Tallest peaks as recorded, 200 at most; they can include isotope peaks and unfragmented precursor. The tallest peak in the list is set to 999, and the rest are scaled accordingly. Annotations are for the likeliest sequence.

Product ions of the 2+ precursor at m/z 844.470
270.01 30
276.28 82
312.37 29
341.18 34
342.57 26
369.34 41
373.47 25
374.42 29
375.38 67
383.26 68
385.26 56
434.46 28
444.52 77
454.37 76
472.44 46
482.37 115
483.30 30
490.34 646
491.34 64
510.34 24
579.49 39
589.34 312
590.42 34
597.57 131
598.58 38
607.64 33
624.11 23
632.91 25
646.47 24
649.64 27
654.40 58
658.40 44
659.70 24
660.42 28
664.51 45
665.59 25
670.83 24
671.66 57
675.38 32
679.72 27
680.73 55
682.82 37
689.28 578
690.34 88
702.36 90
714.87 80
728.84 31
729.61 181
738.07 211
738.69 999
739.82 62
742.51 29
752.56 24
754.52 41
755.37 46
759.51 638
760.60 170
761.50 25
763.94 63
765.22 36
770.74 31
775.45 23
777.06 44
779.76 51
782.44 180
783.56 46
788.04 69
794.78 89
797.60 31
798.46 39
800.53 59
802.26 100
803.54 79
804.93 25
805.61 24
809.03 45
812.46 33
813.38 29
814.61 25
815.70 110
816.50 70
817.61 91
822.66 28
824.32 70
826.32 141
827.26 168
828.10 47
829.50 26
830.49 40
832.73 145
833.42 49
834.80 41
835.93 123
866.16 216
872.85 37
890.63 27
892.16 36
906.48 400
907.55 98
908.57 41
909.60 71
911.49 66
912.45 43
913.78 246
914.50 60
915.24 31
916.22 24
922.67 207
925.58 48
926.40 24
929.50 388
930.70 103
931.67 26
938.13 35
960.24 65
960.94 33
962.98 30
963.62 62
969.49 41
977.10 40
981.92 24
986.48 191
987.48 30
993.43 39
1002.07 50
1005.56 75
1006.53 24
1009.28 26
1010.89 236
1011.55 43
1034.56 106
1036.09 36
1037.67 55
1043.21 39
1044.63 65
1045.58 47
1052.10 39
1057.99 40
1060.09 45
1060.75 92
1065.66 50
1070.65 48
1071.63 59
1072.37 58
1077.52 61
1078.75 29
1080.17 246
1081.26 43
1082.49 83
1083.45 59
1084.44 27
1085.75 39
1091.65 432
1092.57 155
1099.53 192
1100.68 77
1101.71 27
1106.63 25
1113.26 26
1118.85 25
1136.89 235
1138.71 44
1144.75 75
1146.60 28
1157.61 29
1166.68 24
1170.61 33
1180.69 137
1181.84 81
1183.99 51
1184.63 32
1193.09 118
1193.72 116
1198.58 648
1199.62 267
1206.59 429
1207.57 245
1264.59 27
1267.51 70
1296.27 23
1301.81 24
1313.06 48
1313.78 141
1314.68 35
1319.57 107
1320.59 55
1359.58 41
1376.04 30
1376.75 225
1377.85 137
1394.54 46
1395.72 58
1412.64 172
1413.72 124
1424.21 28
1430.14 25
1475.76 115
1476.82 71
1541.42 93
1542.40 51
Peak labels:
738.69 y14 2+
1198.58 b12
490.34 y4
759.51 y7
689.28 y13 2+
1091.65 y10
1206.59 y11
906.48 y8
929.50 b9
589.34 y5
1199.62 b12 13C
1207.57 y11 13C
1376.75 y13
1099.53 b11
986.48 b10
782.44 b8
1412.64 b14
760.60 y7 13C
1092.57 y10 13C
1313.78 b13
1180.69 b12-H2O
1377.85 y13 13C
1413.72 b14 13C
482.37 b5
1475.76 y14
1319.57 y12
1034.56 y9
930.70 b9 13C
907.55 y8 13C
702.36 y6
1082.49 b11-NH3
276.28 y2
1181.84 b12-H2O 13C
1100.68 b11 13C
454.37 a5
1476.82 y14 13C
911.49 b9-H2O
491.34 y4 13C
1083.45 b11-NH3 13C
1395.72 b14-NH3
654.40 b7
1320.59 y12 13C
783.56 b8 13C
369.34 b4
969.49 b10-NH3
1314.68 b13 13C
590.42 y5 13C
987.48 b10 13C
483.30 b5 13C
Peptide: VIVGLDGQFGLVDVEK (99%)
Modifications: none | Calculated monoisotopic mass: 1686.9192 Da | Matched intensity: 53% | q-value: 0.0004 | Observed mass: 1686.925 Da | Order taken from the database: V1-I2, E15-K16

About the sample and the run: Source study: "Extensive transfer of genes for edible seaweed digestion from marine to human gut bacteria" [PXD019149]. The sample derives from Bacteroides thetaiotaomicron. The proteins were cleaved with trypsin. For these measurements the instrument was LTQ Orbitrap Classic and fragmentation was done by CID. The fragment scans are low resolution (about ±0.5 m/z).